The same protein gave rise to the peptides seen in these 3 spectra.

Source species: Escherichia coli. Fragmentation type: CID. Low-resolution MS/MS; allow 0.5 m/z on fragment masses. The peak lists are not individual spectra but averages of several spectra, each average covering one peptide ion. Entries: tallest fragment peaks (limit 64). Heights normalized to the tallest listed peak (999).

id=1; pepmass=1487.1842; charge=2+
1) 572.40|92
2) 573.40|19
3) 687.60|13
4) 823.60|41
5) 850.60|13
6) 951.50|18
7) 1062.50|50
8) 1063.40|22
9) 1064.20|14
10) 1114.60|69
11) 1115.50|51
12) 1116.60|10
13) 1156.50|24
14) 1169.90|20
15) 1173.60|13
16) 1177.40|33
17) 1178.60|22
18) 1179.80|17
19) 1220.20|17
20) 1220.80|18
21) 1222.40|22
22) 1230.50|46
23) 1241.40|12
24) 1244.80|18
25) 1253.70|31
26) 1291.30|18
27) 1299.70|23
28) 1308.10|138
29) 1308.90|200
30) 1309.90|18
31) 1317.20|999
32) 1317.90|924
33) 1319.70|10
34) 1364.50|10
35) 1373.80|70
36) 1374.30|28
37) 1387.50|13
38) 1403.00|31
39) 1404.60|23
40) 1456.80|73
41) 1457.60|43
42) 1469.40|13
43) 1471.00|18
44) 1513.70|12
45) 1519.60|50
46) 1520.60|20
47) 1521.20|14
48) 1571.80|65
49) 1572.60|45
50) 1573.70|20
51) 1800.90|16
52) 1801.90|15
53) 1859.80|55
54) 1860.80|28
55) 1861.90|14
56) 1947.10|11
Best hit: NLIPPTMWGYNDDVQDYTYDPEKAK (prob. 0.99)
Annotation: 572.40 y5, 573.40 y5 13C, 951.50 y8, 1114.60 y9, 1115.50 y9 13C, 1156.50 b10-NH3, 1173.60 b10, 1308.10 y22-H2O 2+, 1317.20 y22 2+, 1373.80 y23 2+, 1456.80 y12, 1571.80 y13, 1859.80 b16, 1860.80 b16 13C

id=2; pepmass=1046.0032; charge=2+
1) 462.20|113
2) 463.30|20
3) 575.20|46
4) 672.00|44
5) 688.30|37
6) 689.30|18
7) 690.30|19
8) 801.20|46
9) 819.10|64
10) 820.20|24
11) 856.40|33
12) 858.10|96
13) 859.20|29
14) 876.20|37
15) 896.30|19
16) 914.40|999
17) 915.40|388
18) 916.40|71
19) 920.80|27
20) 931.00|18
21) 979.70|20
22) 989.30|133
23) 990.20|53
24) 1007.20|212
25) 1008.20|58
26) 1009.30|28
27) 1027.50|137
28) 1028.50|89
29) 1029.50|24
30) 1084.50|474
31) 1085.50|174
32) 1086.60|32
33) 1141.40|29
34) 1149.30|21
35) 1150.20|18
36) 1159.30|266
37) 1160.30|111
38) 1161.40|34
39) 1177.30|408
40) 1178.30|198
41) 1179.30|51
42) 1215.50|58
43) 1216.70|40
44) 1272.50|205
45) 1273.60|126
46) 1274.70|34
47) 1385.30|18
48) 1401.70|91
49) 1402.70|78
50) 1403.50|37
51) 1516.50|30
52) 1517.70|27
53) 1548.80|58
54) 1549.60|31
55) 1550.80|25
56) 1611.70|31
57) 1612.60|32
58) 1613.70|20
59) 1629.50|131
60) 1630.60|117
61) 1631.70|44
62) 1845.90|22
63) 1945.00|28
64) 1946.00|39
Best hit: SYEYFEGMGLPELISEVK (prob. 0.99)
Annotation: 462.20 y4, 463.30 y4 13C, 575.20 y5, 672.00 b5-H2O, 688.30 y6, 689.30 y6 13C, 801.20 b6-H2O, 819.10 b6, 820.20 b6 13C, 856.40 y15 2+, 858.10 b7-H2O, 859.20 b7-H2O 13C, 876.20 b7, 896.30 y8-H2O, 914.40 y8, 915.40 y8 13C, 920.80 y16 2+, 989.30 b8-H2O, 990.20 b8-H2O 13C, 1007.20 b8, 1008.20 b8 13C, 1027.50 y9, 1028.50 y9 13C, 1084.50 y10, 1085.50 y10 13C, 1149.30 a10, 1159.30 b10-H2O, 1160.30 b10-H2O 13C, 1177.30 b10, 1178.30 b10 13C, 1215.50 y11, 1216.70 y11 13C, 1272.50 y12, 1273.60 y12 13C, 1385.30 b12-H2O, 1401.70 y13, 1402.70 y13 13C, 1516.50 b13, 1517.70 b13 13C, 1548.80 y14, 1611.70 b14-H2O, 1612.60 b14-H2O 13C, 1629.50 b14, 1630.60 b14 13C, 1845.90 b16, 1945.00 b17, 1946.00 b17 13C

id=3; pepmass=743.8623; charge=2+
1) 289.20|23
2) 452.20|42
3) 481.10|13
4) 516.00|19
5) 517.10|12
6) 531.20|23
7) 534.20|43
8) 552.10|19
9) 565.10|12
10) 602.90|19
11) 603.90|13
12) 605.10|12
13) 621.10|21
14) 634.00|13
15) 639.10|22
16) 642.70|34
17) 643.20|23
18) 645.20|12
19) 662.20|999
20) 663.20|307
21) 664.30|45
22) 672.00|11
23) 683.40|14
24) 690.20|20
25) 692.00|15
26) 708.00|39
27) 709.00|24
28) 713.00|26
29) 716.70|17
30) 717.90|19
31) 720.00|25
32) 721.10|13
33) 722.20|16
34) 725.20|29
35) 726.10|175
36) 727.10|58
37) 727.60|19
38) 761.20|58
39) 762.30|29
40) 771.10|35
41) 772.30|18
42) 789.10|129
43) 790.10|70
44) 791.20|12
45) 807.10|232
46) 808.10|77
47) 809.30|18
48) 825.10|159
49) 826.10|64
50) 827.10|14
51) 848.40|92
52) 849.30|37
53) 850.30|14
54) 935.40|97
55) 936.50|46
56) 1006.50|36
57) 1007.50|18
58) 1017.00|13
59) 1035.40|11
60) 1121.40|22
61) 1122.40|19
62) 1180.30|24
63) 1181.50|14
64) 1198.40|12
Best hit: TTYDASSVPLYNR (prob. 0.99)
Annotation: 289.20 y2, 452.20 y3, 534.20 b5-H2O, 621.10 b6-H2O, 639.10 b6, 642.70 y11 2+, 662.20 y5, 663.20 y5 13C, 726.10 b7, 727.10 b7 13C, 761.20 y6, 762.30 y6 13C, 807.10 b8-H2O, 808.10 b8-H2O 13C, 825.10 b8, 826.10 b8 13C, 848.40 y7, 849.30 y7 13C, 935.40 y8, 936.50 y8 13C, 1006.50 y9, 1007.50 y9 13C, 1121.40 y10, 1122.40 y10 13C, 1180.30 b11-H2O, 1181.50 b11-H2O 13C

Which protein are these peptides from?
Dipeptide-binding protein (dppA, P23847).

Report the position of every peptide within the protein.
TTYDASSVPLYNR (51-63), SYEYFEGMGLPELISEVK (139-156), NLIPPTMWGYNDDVQDYTYDPEKAK (336-360).

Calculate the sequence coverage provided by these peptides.
56 of 535 residues (10%).